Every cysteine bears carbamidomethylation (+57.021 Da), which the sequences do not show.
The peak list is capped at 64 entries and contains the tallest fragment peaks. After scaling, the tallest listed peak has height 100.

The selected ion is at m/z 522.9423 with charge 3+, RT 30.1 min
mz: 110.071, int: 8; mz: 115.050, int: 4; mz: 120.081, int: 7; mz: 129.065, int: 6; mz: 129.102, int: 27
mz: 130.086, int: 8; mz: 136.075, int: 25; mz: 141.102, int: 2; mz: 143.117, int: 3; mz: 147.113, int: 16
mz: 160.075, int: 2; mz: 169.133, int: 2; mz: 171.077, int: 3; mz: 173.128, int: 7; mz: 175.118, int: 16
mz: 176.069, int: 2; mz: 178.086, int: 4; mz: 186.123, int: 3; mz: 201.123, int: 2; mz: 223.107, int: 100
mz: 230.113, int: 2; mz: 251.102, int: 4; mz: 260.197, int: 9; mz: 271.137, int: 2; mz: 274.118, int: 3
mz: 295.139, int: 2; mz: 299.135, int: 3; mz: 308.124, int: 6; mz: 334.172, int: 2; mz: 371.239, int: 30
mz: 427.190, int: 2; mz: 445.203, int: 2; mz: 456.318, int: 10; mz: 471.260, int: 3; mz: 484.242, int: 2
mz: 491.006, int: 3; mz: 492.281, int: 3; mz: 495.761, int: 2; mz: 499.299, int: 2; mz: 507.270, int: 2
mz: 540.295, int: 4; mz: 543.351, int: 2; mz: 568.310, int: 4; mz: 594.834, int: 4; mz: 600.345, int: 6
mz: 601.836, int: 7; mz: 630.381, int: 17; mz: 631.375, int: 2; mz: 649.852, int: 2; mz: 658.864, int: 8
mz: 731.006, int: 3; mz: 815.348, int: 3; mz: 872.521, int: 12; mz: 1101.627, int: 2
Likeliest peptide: SYGASTQK[GG]SSPVLK
ID confidence: firm, 99%
Chemical formula: C67H111N19O24
Calculated mass: 1565.8049 Da
Precursor error: +0.1 ppm
Intensity explained: 63%
Cleavages seen: 10 of 13
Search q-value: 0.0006
Protein: non-specific serine/threonine protein kinase (Trp53rka, Q5U452)
Species: Mus musculus
Identified fragments: [(129.065, "internal GA"), (129.102, "y1-H2O"), (130.086, "y1-NH3"), (136.075, "imm Y"), (147.113, "y1"), (223.107, "a2"), (230.113, "internal TQ"), (251.102, "b2"), (260.197, "y2"), (308.124, "b3"), (456.318, "y4"), (492.281, "y8-NH3 2+"), (543.351, "y5"), (594.834, "y10 2+"), (630.381, "y6"), (649.852, "y12-H2O 2+"), (658.864, "y12 2+"), (872.521, "y7"), (1101.627, "y9")]

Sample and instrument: The sample was obtained from Mus musculus. Sample conditions: material: macrophages; treatment: lipopolysaccharide; extract: K-ε-GG ubiquitin remnant peptide enrichment. The protein sample was treated with trypsin for digestion. Measured on Q Exactive (HCD).